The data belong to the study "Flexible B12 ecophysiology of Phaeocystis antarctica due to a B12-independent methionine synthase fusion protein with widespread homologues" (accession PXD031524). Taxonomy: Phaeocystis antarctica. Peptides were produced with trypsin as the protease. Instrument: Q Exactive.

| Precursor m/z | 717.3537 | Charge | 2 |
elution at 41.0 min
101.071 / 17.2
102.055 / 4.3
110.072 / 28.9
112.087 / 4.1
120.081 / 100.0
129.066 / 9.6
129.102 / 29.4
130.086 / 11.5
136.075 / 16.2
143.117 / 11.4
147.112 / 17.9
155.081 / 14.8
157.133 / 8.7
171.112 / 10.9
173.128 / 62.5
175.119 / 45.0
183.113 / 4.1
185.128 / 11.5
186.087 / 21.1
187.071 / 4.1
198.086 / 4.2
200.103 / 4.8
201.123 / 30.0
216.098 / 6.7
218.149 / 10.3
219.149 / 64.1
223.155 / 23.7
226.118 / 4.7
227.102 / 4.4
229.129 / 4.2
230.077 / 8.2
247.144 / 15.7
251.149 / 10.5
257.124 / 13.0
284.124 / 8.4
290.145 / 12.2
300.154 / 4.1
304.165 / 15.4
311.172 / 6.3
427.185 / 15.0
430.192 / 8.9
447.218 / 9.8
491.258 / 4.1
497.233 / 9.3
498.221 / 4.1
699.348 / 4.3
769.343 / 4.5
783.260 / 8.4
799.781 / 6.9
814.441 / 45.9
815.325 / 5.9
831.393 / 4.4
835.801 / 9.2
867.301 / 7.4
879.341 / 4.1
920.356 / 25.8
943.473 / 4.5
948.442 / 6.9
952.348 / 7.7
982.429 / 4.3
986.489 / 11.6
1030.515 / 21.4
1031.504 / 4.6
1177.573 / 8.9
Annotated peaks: 175.119 = y1+ +R | 814.441 = y7+ | 1030.515 = y9+ +SE | 1177.573 = y10+ +F | 129.066 = b2+ +GA | 186.087 = b3+ +G | 257.124 = b4+ +A | 101.071 = a2+ | 229.129 = a4+ | 200.103 = internal AGA | 430.192 = internal ETQA | 102.055 = imm(E) | 112.087 = imm(R-NH3) | 120.081 = imm(F)
Ranked matches:
1. GAGAFSEPETQAIR | 99%
Elemental formula: C61H96N18O22; Precursor mass error: -1.3 ppm; Explained intensity: 33%; Bonds covered: 6 of 13; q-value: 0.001; Taxon: Phaeocystis antarctica; Measured neutral mass: 1432.693 Da; Residues the ladder does not order: G1-A2, S6-E7, P8-I13